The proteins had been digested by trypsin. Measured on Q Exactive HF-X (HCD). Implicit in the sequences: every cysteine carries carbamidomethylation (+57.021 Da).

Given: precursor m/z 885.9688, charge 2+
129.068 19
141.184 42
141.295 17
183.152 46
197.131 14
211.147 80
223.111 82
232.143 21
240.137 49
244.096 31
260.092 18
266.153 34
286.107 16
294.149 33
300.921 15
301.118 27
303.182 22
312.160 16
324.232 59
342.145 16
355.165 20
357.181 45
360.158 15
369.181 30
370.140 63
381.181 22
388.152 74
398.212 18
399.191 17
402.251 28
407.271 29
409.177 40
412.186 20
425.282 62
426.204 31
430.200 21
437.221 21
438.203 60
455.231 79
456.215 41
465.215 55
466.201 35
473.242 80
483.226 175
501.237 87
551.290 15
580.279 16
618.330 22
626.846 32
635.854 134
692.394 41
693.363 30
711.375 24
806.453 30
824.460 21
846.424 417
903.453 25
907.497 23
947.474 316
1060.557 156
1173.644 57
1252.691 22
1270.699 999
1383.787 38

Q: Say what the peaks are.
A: 232.143 is y2, 303.182 is y3, 402.251 is y4, 618.330 is y6, 846.424 is y8, 947.474 is y9, 1060.557 is y10, 1173.644 is y11, 1270.699 is y12, 635.854 is y12^2, 1383.787 is y13, 692.394 is y13^2, 129.068 is b2, 244.096 is b3, 301.118 is b4, 388.152 is b5, 501.237 is b6, 711.375 is b8, 824.460 is b9, 1252.691 is y12-H2O, 626.846 is y12-H2O^2, 370.140 is b5-H2O, 483.226 is b6-H2O, 580.279 is b7-H2O, 693.363 is b8-H2O, 806.453 is b9-H2O, 907.497 is b10-H2O, 360.158 is a5, 473.242 is a6, 183.152 is int LP-CO, 211.147 is int LP, 260.092 is int DGS, 324.232 is int LPL, 357.181 is int EVAG, 425.282 is int PLLT

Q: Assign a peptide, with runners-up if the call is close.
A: GADGSLPLLTPMSEVAGR (prob. 0.99)

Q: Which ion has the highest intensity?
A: The ion at m/z 1270.699 is y12, corresponding to the last 12 residues (PLLTPMSEVAGR), charge 1+.

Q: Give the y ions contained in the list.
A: y2, y3, y4, y6, y8, y9, y10, y11, y12 and y13.

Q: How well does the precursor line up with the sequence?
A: Compared with the calculated m/z (885.9564), the error amounts to +14.0 ppm.

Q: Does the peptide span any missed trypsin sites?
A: The peptide contains none.